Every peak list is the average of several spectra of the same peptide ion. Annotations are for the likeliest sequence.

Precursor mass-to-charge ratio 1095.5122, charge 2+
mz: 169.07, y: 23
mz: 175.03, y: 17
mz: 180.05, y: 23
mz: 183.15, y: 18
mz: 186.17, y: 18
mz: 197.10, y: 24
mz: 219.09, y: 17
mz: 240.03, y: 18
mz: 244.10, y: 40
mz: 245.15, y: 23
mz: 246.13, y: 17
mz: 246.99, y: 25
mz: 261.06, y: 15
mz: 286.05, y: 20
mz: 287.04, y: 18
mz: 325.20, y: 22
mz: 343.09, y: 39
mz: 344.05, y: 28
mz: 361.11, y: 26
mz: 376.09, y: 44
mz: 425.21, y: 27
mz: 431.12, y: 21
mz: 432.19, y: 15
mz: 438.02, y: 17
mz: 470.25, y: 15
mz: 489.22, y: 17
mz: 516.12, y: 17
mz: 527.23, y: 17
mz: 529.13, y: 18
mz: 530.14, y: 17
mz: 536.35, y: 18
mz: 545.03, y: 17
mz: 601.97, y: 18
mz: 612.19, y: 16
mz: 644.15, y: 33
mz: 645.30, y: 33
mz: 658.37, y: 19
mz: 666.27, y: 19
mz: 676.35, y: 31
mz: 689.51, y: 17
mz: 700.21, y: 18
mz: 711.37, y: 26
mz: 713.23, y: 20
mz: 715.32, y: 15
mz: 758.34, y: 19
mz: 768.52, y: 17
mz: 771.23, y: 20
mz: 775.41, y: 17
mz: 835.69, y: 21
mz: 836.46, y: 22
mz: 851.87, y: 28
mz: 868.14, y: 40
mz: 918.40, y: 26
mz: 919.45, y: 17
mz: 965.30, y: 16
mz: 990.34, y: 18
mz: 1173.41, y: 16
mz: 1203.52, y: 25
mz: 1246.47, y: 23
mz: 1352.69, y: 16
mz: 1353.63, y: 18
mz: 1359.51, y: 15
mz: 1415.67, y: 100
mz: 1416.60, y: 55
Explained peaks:
244.10  y2
700.21  y6
771.23  y7
918.40  y8
1203.52  y10
1415.67  y12
965.30  y17(2+)
261.06  b2
376.09  b3
676.35  b6
775.41  b7
1173.41  b10
529.13  b5-H2O
758.34  b7-NH3 or y13(2+)
919.45  y8 iso1
1416.60  y12 iso1
Best hit: LM[+15.9949]DGNEVPDWVFANNDLPK 99%
Mods: oxidation on M2; Elemental formula: C97H144N24O32S; Monoisotopic mass: 2189.0099 Da; Backbone bonds with an ion: 10 of 18

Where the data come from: Organism: Zea mays. How were the ions fragmented? By HCD. MS2 resolution: low (0.5 m/z tolerance).